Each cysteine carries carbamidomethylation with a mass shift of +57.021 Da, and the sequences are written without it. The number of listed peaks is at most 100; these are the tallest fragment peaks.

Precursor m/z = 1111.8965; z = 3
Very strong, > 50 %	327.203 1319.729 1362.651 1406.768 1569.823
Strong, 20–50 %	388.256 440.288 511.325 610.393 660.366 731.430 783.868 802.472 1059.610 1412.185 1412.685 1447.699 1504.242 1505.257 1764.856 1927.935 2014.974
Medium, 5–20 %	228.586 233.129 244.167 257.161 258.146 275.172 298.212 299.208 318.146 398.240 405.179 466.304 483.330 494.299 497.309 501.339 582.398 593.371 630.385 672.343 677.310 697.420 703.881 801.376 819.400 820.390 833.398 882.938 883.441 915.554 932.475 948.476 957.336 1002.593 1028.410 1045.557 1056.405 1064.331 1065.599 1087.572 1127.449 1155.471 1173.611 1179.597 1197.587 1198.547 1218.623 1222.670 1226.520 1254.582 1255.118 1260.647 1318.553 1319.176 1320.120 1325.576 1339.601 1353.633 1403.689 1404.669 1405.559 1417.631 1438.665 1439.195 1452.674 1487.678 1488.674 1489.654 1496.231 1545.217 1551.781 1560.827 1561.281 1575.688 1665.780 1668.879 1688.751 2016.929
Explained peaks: y2 +QK = 275.172; y3 +L = 388.256; y4 +I = 501.339; y5 +E = 630.385; y6 +T = 731.430; y7 +A = 802.472; y8 +L = 915.554; y9 +S = 1002.593; y10 +G = 1059.610; y11 +Y = 1222.670; y12 +P = 1319.729; y12^2 = 660.366; y13 +S = 1406.768; y13^2 = 703.881; y14 +Y = 1569.823; y15 +V = 1668.879; y20^2 = 1197.587; y23^2 +SEN = 1362.651; y24^2 +V = 1412.185; y25^2 +A = 1447.699; y26^2 +L = 1504.242; b3 +NVL = 327.203; b4 +L = 440.288; b5 +A = 511.325; b6 +V = 610.393; b7 +S = 697.420; b10 +ENF = 1087.572; b13^2 +M[+31.9898]CR = 783.868; b14 +V = 1665.780; b14^2 = 833.398; b15 +V = 1764.856; b15^2 = 882.938; b16 +Y = 1927.935; b17 +S = 2014.974; y2-H2O = 257.161; y2-NH3 = 258.146; y4-H2O = 483.330; y14-H2O = 1551.781; y23-H2O^2 = 1353.633; y24-NH3^2 = 1403.689; y25-NH3^2 = 1439.195; b5-NH3 = 494.299; b6-NH3 = 593.371; a3 = 299.208; a6 = 582.398; internal LLA = 298.212; internal PYG = 318.146; internal SPYG = 405.179; b15^2+i = 883.441; y24^2+i = 1412.685
Top hit: NVLLAVSENFM[+31.9898]CRVVYSPYGSLATEILQK
Confidence: 85%
Could also be: something else - 15%
Chemical formula: C148H237N37O46S2 | Theoretical neutral mass: 3332.6785 Da | Mass error: -3.2 ppm | Explained intensity: 70% | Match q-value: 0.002

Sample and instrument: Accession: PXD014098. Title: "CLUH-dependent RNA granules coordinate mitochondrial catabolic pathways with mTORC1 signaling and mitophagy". The sample was taken from Mus musculus. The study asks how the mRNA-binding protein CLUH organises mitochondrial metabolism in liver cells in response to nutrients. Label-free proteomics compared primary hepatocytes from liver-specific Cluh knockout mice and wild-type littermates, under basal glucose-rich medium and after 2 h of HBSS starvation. Digestion of the proteins employed trypsin. The peptide ions were fragmented by HCD; the mass spectrometer was Q Exactive.